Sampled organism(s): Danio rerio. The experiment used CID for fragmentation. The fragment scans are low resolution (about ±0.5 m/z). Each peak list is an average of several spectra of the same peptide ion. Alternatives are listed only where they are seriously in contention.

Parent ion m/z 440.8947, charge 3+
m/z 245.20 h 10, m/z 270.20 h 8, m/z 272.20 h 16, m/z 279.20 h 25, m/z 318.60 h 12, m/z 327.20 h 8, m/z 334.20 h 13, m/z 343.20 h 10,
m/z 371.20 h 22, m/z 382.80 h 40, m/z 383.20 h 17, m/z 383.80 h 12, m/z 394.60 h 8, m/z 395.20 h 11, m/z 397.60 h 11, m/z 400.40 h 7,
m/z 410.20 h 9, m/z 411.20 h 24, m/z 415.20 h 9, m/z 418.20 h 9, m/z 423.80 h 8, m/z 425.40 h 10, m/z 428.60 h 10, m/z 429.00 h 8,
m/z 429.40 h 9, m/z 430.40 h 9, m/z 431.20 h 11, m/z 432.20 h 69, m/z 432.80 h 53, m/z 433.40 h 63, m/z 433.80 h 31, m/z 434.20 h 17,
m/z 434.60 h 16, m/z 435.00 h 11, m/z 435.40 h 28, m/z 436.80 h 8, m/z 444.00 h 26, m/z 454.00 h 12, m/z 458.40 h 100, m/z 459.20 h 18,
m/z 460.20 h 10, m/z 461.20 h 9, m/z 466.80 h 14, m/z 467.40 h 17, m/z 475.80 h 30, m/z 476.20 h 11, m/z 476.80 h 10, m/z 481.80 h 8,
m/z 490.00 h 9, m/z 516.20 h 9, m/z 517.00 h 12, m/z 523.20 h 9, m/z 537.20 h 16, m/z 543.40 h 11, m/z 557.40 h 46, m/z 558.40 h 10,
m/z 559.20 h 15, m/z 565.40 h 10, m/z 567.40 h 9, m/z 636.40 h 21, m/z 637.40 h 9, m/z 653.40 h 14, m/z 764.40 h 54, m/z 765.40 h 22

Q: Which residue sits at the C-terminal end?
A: R = arginine.

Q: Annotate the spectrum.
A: 272.20 y2; 371.20 y3; 458.40 y4; 557.40 y5; 279.20 y5(2+); 343.20 y6(2+); 636.40 b5; 764.40 b6; 382.80 b6(2+); 432.20 b7(2+); 475.80 b8(2+); 270.20 y5-H2O(2+); 459.20 y4 isotope; 558.40 y5 isotope; 637.40 b5 isotope; 765.40 b6 isotope

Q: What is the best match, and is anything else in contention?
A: HTYYAQVSVPR
Estimated confidence: 99%